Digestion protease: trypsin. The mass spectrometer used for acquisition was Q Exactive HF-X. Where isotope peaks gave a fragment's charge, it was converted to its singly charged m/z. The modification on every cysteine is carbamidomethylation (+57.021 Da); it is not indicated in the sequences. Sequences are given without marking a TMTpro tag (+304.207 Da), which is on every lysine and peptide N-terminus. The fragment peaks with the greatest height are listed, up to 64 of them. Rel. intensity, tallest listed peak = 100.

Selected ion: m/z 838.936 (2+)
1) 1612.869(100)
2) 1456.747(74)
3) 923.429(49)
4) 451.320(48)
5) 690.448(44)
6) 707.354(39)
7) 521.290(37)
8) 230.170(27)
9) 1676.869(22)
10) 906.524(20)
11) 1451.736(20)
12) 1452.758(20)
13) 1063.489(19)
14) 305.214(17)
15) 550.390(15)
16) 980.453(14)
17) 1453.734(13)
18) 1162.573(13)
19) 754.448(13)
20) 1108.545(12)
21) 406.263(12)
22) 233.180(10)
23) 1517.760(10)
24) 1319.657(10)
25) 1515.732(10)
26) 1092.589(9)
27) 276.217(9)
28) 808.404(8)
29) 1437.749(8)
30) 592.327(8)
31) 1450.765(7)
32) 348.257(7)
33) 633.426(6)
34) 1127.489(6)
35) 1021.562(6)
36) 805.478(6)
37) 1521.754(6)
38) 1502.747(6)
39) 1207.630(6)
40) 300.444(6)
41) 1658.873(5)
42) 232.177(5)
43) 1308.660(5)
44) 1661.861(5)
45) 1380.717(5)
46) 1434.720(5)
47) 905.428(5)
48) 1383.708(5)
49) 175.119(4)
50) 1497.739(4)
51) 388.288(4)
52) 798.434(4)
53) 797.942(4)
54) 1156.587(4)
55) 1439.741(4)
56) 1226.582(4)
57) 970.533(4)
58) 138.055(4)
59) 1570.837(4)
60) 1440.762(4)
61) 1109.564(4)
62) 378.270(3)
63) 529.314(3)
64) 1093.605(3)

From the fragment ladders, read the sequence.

The precursor sits at m/z 838.936 with charge 2+, so the neutral mass is 1675.857 Da.

From a start of water plus a proton (19.018), the y ions read from the C-terminal end:
y1 451.320: +432.302 = K(+304.21)
y2 550.390: +99.070 = V
y4 754.448: +204.058 = a mass that would fit G + M(+15.99)
y(n) 1156.587: +402.139 = residues left unassigned
What remains between the final y ion and the whole peptide (MH+)? 520.28 = a mass that would fit D + T, or E + S, after taking off the terminal +304.21

Stepping through the b ions from the N-terminus, beginning from a proton (1.007):
b1 406.263: +405.256 = T with the terminal +304.21
b2 521.290: +115.027 = maybe D
b3 592.327: +71.037 = A
b4 707.354: +115.027 = D
b5 808.404: +101.050 = T
b6 923.429: +115.025 = D
b7 980.453: +57.024 = G
b8 1127.489: +147.036 = M(+15.99)
The last b ion falls 531.37 short of MH+ minus water, which corresponds to a mass that would fit K(+304.21) + V

From these steps alone: T{115.027}ADTDGM(+15.99)VK.

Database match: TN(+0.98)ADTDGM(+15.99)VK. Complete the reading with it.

115.027 = N(+0.98) (calculated 115.027)
Its calculated mass is 1675.858 Da, and the precursor gives 1675.857.

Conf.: 99%
Annotation:
923.429 → b6
451.320 → y1
690.448 → y4-CH4SO
707.354 → b4
521.290 → b2
1676.869 → parent
906.524 → y6-CH4SO
1063.489 → b8-CH4SO
305.214 → intact tag
550.390 → y2
980.453 → b7
754.448 → y4
406.263 → b1
1092.589 → y8-CH4SO
808.404 → b5
592.327 → b3
633.426 → y3-CH4SO
1127.489 → b8
805.478 → y5-CH4SO
905.428 → b6-H2O
1156.587 → y8
378.270 → a1